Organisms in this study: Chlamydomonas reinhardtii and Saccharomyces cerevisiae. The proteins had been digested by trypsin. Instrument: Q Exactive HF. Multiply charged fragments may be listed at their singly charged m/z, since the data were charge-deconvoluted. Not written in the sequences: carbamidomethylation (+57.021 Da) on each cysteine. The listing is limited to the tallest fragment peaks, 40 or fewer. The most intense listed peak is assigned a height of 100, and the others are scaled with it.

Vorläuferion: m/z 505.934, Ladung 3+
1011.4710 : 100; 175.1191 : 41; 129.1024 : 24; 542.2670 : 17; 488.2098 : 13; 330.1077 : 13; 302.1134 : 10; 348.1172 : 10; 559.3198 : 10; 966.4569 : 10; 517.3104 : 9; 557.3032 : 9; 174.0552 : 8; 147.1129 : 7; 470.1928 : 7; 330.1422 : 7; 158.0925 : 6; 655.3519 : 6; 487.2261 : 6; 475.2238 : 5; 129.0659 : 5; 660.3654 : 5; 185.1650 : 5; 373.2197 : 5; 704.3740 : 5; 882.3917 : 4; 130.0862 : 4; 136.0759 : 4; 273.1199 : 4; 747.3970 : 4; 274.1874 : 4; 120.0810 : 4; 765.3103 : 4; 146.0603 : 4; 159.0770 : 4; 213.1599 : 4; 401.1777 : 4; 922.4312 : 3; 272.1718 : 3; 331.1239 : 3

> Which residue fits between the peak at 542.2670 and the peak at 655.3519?
A gap of 113.0849 fits leucine or isoleucine (L/I), residue mass 113.0841.

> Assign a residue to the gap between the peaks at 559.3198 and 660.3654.
The spacing comes out at 101.0456. That corresponds to threonine (T), residue mass 101.0477.

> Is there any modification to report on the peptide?
No.

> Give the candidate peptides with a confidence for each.
RSPSNLNSTSVTPR
Confidence: 0.99
Alternative assignments: none in contention

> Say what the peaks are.
158.0925 (y1-NH3) | 175.1191 (y1) | 272.1718 (y2) | 373.2197 (y3) | 542.2670 (b5) | 559.3198 (y5) | 655.3519 (b6) | 660.3654 (y6) | 747.3970 (y7)

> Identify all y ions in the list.
y1, y2, y3, y5, y6 and y7.

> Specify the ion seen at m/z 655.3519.
Ion b6 is the peak at m/z 655.3519: the first 6 residues (RSPSNL), charge 1+.

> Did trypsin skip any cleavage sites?
1, on the C-terminal side of R1.

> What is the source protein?
Tricalbin-3 (TCB3, Q03640, Saccharomyces cerevisiae), residues 1339 to 1352.